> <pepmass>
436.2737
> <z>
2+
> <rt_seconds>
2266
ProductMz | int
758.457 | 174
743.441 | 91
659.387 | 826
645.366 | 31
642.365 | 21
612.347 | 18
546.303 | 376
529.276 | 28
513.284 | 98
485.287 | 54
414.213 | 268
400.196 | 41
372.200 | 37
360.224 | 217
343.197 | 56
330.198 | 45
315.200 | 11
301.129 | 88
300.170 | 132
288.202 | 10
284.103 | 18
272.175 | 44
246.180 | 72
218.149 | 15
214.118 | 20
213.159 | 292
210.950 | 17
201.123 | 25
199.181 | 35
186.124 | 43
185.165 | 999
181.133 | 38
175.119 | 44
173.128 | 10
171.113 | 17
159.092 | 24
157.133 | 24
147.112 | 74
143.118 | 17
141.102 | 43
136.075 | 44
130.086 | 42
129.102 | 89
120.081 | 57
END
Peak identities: 129.102 = y(1)-H2O; 130.086 = y(1)-NH3; 147.112 = y(1); 159.092 = imm W; 185.165 = a(2); 186.124 = NV-CO internal; 213.159 = b(2); 214.118 = NV internal; 246.180 = y(2); 272.175 = IW-CO internal; 300.170 = IW internal; 301.129 = WN internal; 330.198 = y(5)²⁺; 343.197 = y(3)-NH3; 360.224 = y(3); 400.196 = WNV internal; 414.213 = IWN internal; 513.284 = VIWN internal; 529.276 = y(4)-NH3; 546.303 = y(4); 642.365 = y(5)-NH3; 659.387 = y(5); 758.457 = y(6)
Matches: {"LVIWNVK": "very high"}
Mods: none
Molecular formula: C43H70N10O9
Share of listed intensity explained: 86%
Bond coverage: 6 of 6
Measured neutral mass: 870.533 Da
Residues the ladder does not order: none

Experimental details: The digest was prepared with trypsin. Method used for fragmentation: HCD.